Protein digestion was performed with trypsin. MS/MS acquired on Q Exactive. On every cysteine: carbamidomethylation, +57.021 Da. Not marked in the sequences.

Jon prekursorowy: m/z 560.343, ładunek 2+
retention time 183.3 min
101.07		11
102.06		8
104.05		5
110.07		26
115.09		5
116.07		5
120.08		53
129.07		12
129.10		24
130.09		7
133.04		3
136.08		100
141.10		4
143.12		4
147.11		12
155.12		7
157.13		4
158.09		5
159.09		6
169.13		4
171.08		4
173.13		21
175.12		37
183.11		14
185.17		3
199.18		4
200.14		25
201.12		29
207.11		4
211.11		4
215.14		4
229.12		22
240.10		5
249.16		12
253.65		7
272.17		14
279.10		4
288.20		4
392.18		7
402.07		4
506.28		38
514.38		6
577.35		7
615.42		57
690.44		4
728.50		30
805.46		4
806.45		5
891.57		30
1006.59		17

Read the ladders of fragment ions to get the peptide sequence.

Since the precursor at m/z 560.343 has charge 2+, its neutral mass is 1118.671 Da.

y ions in order from the C-terminus, measured from water plus a proton (19.018):
y1 175.12: +156.10 = R
y2 288.20: +113.08 = L/I
y4 514.38: +226.18 = possibly L/I + L/I
y5 615.42: +101.04 = T
y6 728.50: +113.08 = L/I
y7 891.57: +163.07 = Y
y8 1006.59: +115.02 = D
The gap from the last y ion to the whole peptide (MH+) is 113.09, which corresponds to L/I

b series, read from the N-terminus, starting from a proton (1.007):
b2 229.12: +228.11 = a mass that would fit D + L/I, or E + V, or M + P
b3 392.18: +163.06 = Y

Combined: LDYLT<226.18>LR. These steps give only the mass of each gap. Each L may be isoleucine.

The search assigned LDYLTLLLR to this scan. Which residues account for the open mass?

226.18 Da is LL, whose residues add up to 226.168.
Whole peptide: calculated 1118.670 Da, measured 1118.671.

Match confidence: 99%
Peak identities: 136.08 -> imm(Y), 158.09 -> y1-17, 175.12 -> y1, 201.12 -> a2, 211.11 -> b2-18, 215.14 -> internal-LT, 229.12 -> b2, 279.10 -> internal-DY, 288.20 -> y2, 392.18 -> b3, 514.38 -> y4, 615.42 -> y5, 728.50 -> y6, 891.57 -> y7, 1006.59 -> y8